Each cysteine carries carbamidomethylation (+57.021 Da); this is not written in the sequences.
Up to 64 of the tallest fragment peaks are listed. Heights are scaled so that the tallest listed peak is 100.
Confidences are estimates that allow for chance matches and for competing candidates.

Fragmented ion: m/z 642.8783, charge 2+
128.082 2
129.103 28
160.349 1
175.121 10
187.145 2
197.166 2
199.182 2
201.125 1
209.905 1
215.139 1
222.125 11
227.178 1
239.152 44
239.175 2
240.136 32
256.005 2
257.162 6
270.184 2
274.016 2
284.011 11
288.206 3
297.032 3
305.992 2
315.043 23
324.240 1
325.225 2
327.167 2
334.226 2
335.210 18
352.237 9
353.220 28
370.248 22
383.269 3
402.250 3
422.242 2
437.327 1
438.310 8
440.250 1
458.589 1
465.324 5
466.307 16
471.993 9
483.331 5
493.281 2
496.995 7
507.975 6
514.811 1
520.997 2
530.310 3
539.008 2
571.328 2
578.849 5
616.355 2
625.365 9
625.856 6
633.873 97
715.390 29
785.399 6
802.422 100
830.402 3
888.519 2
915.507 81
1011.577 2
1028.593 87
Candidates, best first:
#1 QKLLSANQNIR (prob. 99%)
Modifications: none; Chemical formula: C54H97N19O17; Calculated monoisotopic mass: 1283.7310 Da; Mass error: +8.6 ppm; Bond coverage: 9 of 10; From protein: Radial spoke head 14 homolog (RSPH14, Q9UHP6); Position in protein: 197-207; Organism: Homo sapiens; Measured neutral mass: 1283.742 Da
Annotation:
128.082 2 unknown
129.103 28 unknown
160.349 1 unknown
175.121 10 y1
187.145 2 unknown
197.166 2 unknown
199.182 2 LL-CO internal
201.125 1 LS internal
209.905 1 unknown
215.139 1 unknown
222.125 11 unknown
227.178 1 LL internal
239.152 44 b2-H2O
239.175 2 unknown
240.136 32 b2-NH3
256.005 2 unknown
257.162 6 b2
270.184 2 unknown
274.016 2 unknown
284.011 11 unknown
288.206 3 y2
297.032 3 unknown
305.992 2 unknown
315.043 23 unknown
324.240 1 unknown
325.225 2 unknown
327.167 2 unknown
334.226 2 unknown
335.210 18 unknown
352.237 9 b3-H2O
353.220 28 b3-NH3
370.248 22 b3
383.269 3 unknown
402.250 3 y3
422.242 2 unknown
437.327 1 unknown
438.310 8 unknown
440.250 1 unknown
458.589 1 unknown
465.324 5 b4-H2O
466.307 16 b4-NH3
471.993 9 unknown
483.331 5 b4
493.281 2 unknown
496.995 7 unknown
507.975 6 unknown
514.811 1 unknown
520.997 2 unknown
530.310 3 y4
539.008 2 unknown
571.328 2 unknown
578.849 5 y10++
616.355 2 unknown
625.365 9 unknown
625.856 6 unknown
633.873 97 p-H2O++
715.390 29 y6
785.399 6 y7-NH3
802.422 100 y7
830.402 3 unknown
888.519 2 unknown
915.507 81 y8
1011.577 2 unknown
1028.593 87 y9

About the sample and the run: The analysed material came from Homo sapiens. The proteins underwent trypsin digestion. Fragmentation was carried out by HCD.